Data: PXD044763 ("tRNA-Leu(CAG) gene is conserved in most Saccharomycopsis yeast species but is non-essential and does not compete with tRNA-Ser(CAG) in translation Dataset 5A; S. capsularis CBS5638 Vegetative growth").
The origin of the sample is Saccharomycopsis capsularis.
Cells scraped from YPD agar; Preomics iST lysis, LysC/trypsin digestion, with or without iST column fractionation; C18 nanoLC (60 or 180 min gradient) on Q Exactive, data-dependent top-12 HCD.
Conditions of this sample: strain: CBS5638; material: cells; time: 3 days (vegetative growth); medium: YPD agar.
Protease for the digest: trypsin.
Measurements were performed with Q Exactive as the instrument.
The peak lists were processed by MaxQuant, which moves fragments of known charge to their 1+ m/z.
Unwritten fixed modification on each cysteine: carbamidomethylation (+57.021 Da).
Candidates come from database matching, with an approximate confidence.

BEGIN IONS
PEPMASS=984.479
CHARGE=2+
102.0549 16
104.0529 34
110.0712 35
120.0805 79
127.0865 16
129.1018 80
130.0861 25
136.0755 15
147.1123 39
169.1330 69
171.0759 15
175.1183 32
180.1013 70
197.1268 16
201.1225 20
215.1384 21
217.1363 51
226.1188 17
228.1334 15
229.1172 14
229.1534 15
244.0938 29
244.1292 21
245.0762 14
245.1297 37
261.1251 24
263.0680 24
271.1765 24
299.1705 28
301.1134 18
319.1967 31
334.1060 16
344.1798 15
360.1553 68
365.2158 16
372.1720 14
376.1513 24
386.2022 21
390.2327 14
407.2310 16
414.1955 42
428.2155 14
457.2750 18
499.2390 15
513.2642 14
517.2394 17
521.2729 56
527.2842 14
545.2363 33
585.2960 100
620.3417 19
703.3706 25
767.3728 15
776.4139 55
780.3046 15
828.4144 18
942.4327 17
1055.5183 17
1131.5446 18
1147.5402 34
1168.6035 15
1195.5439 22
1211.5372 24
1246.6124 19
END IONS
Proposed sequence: IMDAGGLVSDEIM(+15.99)VNM(+15.99)IK
Reliability: 90%
Modified residues: oxidation on M13 and oxidation on M16; Chemical formula: C82H142N20O29S3; Monoisotopic mass: 1966.9414 Da; Intensity explained: 34%; Bonds covered: 8 of 17; Protein: Adenylate kinase (ADK1, A0AAV5QXF8); Order not shown by the fragments: I1-M2, A4-G6, L7-I12, M16-I17
Ions assigned: {"y1": 147.11, "y3": 407.23, "y4": 521.27, "y5": 620.34, "y6": 767.37, "b2": 245.13, "b3": 360.16, "b6": 545.24, "y1-18": 129.10, "y1-17": 130.09, "y4-64": 457.28, "a2": 217.14, "a6": 517.24, "int(GGL)": 228.13, "int(DAG)": 244.09, "int(AGGL)": 299.17, "int(DAGG)": 301.11, "E immonium": 102.05, "M immonium": 104.05}